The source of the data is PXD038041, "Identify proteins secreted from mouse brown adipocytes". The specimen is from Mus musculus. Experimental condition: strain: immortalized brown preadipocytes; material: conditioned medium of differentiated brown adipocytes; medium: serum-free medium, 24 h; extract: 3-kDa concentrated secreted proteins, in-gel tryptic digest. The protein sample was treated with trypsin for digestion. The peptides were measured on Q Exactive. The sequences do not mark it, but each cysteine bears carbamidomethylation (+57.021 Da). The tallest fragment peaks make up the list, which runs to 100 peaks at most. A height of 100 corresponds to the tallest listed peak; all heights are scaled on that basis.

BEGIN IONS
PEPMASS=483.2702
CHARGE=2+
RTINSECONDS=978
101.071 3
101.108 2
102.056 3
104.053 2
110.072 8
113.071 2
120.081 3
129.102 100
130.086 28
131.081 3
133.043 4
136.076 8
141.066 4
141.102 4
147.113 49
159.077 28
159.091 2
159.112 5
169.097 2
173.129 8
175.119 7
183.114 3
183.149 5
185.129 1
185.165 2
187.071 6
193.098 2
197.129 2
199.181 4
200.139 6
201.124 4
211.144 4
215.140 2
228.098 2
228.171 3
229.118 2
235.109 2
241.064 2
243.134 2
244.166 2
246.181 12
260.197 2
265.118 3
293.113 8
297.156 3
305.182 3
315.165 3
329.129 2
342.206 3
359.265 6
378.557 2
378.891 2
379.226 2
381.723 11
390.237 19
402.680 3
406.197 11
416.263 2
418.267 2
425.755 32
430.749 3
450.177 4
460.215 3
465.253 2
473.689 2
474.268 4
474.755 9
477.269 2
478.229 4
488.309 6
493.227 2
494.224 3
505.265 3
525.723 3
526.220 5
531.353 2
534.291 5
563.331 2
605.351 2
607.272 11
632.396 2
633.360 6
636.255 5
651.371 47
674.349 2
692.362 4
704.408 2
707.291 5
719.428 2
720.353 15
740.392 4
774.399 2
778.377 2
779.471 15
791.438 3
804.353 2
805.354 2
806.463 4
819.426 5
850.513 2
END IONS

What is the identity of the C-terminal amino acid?
It is lysine (K).

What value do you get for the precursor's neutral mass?
Evaluating 2 × (m/z − 1.00728) gives 964.526 Da.

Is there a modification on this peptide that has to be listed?
None to report.

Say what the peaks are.
immonium K (101.108), immonium E (102.056), y1-H2O (129.102), y1-NH3 (130.086), immonium Y (136.076), y1 (147.113), a2 (159.077), b2 (187.071), internal-AK (200.139), internal-EL-CO (215.140), y2-H2O (228.171), internal-EL (243.134), y2 (246.181), internal-YE-CO (265.118), internal-YE (293.113), b3-H2O (297.156), b3 (315.165), y3 (359.265), y6-NH3++ (381.723), y6++ (390.237), internal-YEL (406.197), y7++ (425.755), b4-H2O (460.215), precursor-H2O++ (474.268), precursor-NH3++ (474.755), b4 (478.229), y4 (488.309), internal-YELV (505.265), internal-KYEL (534.291), b5 (607.272), y5-H2O (633.360), y5 (651.371), a6 (692.362), b6 (720.353), y6 (779.471), b7 (819.426)

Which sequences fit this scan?
DAKYELVK, probability 0.99

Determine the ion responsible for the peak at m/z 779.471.
The signal at m/z 779.471 is annotated y6: the last 6 residues (KYELVK), charge 1+.

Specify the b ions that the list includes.
b2, b3, b4, b5, b6 and b7.

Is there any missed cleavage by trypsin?
1: after K3.